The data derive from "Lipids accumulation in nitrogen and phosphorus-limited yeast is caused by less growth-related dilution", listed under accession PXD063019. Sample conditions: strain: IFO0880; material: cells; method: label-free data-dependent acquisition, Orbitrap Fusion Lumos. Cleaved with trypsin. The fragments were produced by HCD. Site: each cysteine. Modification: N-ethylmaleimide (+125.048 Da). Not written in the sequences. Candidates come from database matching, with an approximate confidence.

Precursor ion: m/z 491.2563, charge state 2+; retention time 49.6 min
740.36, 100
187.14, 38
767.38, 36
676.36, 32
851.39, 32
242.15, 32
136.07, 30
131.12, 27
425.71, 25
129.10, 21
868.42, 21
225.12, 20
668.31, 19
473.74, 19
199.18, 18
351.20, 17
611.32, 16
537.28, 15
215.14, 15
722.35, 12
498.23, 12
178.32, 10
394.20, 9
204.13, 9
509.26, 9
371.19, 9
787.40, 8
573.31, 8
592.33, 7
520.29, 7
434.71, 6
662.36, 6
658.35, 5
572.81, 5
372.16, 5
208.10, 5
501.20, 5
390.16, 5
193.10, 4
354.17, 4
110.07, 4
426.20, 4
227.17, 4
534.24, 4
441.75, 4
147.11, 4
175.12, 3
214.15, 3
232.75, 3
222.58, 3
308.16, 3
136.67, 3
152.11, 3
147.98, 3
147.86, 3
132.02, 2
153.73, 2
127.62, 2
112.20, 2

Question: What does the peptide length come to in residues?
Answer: It contains 8 residues.

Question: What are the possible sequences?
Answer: LQELM[Oxidation]FGK - 99%

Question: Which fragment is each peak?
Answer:
  129.10 y1-H2O
  147.11 y1
  204.13 y2
  214.15 a2
  225.12 b2-NH3
  242.15 b2
  351.20 y3
  354.17 b3-NH3
  371.19 b3
  372.16 internal-ELM[Oxidation]-H2O
  390.16 internal-ELM[Oxidation]
  425.71 y7-H2O^2
  426.20 y7-NH3^2
  434.71 y7^2
  498.23 y4
  611.32 y5
  676.36 y6-CH4SO
  722.35 y6-H2O
  740.36 y6
  851.39 y7-NH3
  868.42 y7

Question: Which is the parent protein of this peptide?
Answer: ADP/ATP translocase (Rt10032_c19g6129, A0A511KP11, Rhodotorula toruloides), residues 298 to 305; it is shared, with other genes numbering 2.

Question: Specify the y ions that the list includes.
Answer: y1, y2, y3, y4, y5, y6 and y7.

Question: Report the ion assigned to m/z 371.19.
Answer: For m/z 371.19, the assignment is b3: the first 3 residues (LQE), charge 1+.